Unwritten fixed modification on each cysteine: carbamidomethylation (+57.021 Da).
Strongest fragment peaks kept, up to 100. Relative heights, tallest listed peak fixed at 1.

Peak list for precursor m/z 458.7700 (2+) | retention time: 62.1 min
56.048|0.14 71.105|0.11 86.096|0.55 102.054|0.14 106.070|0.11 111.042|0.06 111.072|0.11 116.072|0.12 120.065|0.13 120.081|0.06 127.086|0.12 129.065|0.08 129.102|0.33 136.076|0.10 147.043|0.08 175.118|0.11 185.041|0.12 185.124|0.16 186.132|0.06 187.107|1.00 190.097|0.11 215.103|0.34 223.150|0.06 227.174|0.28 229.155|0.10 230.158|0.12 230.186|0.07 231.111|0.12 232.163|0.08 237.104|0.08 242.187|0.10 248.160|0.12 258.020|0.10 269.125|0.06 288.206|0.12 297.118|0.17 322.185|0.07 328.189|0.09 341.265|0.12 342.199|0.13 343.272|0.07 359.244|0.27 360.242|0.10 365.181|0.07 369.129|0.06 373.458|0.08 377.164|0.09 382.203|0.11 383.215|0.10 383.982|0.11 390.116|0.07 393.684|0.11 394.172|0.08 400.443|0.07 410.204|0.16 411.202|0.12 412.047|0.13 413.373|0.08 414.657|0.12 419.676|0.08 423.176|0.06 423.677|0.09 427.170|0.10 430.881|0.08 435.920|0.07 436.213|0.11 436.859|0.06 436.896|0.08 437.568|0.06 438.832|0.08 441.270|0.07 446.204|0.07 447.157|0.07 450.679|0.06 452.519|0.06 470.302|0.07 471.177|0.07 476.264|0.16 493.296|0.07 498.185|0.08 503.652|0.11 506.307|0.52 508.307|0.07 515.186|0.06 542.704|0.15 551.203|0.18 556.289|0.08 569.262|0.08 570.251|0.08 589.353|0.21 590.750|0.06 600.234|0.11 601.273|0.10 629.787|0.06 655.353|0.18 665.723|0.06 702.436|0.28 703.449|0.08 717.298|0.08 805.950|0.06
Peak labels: 120.07 = y1 +T; 248.16 = y2 +K; 476.26 = y4 +DL; 589.35 = y5 +L; 702.44 = y6 +I; 215.10 = b2 +DV; 328.19 = b3 +I; 441.27 = b4 +L; 556.29 = b5 +D; 102.05 = y1-H2O; 187.11 = a2; 342.20 = ILD internal; 86.10 = L/I immonium
Sequence: DVILDLKT [very strong, 99%]
Intensity explained: 27%; Cleavages seen: 6 of 7; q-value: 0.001; Source protein: 4Fe-4S dicluster domain-containing protein (hdrD, I3R150); Protein positions: 325-332; Protein's organism: Haloferax mediterranei; Cleavage: one end was not made by the enzyme; Order not shown by the fragments: D1-V2

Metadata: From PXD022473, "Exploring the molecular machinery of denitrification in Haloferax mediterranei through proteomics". Taxon: Haloferax mediterranei ATCC 33500. Sample conditions: strain: R-4 (ATCC 33500); material: membrane fraction (detergent micelles); genotype: wild type; treatment: anaerobic with 50 mM nitrate (denitrifying); time: 6 days anaerobic incubation; medium: 20% salt water with 0.5% yeast extract; extract: Triton X-100 solubilised membrane proteins; method: reversed-phase peptide LC, positive ESI QTOF, Auto MS/MS. Proteolysis was carried out with trypsin. Fragmentation = CID.